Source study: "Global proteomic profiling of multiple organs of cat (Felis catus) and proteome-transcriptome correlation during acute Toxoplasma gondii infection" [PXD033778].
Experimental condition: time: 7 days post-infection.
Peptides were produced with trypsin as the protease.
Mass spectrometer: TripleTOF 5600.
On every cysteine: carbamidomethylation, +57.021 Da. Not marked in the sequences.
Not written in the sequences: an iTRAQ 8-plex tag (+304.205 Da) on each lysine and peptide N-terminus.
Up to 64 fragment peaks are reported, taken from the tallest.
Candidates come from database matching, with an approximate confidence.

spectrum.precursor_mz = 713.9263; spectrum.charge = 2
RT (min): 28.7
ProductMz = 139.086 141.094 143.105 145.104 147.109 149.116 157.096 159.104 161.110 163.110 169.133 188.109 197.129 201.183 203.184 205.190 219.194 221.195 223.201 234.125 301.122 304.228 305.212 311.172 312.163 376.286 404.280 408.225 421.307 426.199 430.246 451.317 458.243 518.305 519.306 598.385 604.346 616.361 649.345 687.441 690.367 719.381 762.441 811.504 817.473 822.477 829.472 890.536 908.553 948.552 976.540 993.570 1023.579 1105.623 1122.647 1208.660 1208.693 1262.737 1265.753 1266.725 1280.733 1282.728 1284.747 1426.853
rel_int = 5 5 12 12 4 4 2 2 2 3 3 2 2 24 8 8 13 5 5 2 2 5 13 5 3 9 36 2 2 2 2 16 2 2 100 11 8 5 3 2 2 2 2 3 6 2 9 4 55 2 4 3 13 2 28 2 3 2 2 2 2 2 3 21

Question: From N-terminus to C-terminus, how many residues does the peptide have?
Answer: 7 residues long.

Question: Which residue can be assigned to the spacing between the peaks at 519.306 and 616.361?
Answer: The residue mass of proline (P) is 97.053, which matches the gap of 97.055.

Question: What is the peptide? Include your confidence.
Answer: {"VDPVNFK": "95%"}

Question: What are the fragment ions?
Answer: {"y1 +K": 451.317, "y2 +F": 598.385, "y4 +VN": 811.504, "y5 +P": 908.553, "y6 +D": 1023.579, "b1 +V": 404.280, "b2 +D": 519.306, "b3 +P": 616.361, "b5 +VN": 829.472, "b6 +F": 976.540, "a1": 376.286, "a6": 948.552, "precursor": 1426.853, "internal-PV-CO": 169.133, "internal-PV": 197.129, "internal-PVN": 311.172, "internal-DPVN": 426.199, "internal-PVNF": 458.243, "intact tag": 305.212}

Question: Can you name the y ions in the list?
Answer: y1, y2, y4, y5 and y6.

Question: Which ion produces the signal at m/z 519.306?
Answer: m/z 519.306 is due to b2, that is, the first 2 residues (VD), charge 1+.

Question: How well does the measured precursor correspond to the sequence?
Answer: m/z calculated: 713.9293. Resulting error: -4.3 ppm.